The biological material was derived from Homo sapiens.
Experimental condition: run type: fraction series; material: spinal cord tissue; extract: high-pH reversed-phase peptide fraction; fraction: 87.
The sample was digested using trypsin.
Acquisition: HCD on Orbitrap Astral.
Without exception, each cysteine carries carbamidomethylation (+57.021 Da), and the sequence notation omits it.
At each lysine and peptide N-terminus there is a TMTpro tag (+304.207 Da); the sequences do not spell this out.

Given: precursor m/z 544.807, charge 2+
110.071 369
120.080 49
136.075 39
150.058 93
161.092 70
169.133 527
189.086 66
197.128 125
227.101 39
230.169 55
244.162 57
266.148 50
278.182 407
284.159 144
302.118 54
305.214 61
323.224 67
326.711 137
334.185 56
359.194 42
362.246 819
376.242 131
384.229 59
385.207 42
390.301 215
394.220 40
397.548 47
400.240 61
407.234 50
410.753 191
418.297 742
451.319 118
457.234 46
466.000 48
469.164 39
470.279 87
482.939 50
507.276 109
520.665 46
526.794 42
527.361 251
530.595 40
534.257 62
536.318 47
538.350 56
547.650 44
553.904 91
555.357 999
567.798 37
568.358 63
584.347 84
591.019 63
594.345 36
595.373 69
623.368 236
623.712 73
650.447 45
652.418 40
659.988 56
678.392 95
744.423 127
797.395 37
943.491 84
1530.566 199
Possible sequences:
#1 IHPVSTM | fairly high
Molecular formula: C42[13C]7H82N10[15N]2O13S | Calculated mass: 1087.6021 Da | Share of listed intensity explained: 41% | Backbone bonds with an ion: 4 of 6 | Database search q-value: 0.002 | Source protein: L-lactate dehydrogenase B chain (LDHB, P07195) | Protein's organism: Homo sapiens | Neutral mass: 1087.599 Da | Cleavage: one end was not made by the enzyme | Order not fixed by the main ion series: P3-V4, S5-T6
Labelled peaks:
  150.06 y1+
  534.26 y5+
  418.30 b1+
  555.36 b2+
  376.24 b4++
  470.28 b6++
  410.75 b5-H2O++
  390.30 a1+
  527.36 a2+
  266.15 internal PVS-H2O
  284.16 internal PVS
  334.19 internal HPV
  385.21 internal PVST
  110.07 imm H
  305.21 intact tag